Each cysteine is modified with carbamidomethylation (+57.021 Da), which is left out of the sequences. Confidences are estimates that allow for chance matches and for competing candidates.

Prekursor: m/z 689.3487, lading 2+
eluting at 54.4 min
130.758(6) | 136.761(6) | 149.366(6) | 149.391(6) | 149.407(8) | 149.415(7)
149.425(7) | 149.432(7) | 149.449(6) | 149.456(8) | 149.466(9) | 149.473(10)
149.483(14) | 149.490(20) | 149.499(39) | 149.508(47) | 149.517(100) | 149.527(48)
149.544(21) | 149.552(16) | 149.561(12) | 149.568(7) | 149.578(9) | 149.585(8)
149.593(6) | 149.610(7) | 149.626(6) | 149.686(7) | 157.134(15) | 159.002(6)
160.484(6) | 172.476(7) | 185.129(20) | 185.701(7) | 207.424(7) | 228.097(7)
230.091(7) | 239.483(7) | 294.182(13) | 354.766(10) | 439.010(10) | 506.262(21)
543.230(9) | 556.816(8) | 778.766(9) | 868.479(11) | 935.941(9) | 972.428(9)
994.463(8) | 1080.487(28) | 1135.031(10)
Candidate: ALISGESVDPDFK [90%]
Modifications: none
Calculated monoisotopic mass: 1376.6824 Da
Precursor mass error: +0.4 ppm
Backbone bonds with an ion: 4 of 12
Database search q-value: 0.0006
From protein: Phosphoenolpyruvate carboxylase (PBANKA_1017900, A0A509AJS3)
Location: 403-415
Fragment matches:
157.134: a2
185.129: b2
294.182: y2
506.262: y4
1080.487: y10

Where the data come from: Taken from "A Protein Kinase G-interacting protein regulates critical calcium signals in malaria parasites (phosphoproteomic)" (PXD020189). Sample origin: Plasmodium berghei ANKA. enzyme=trypsin. Acquired on Orbitrap Fusion Lumos.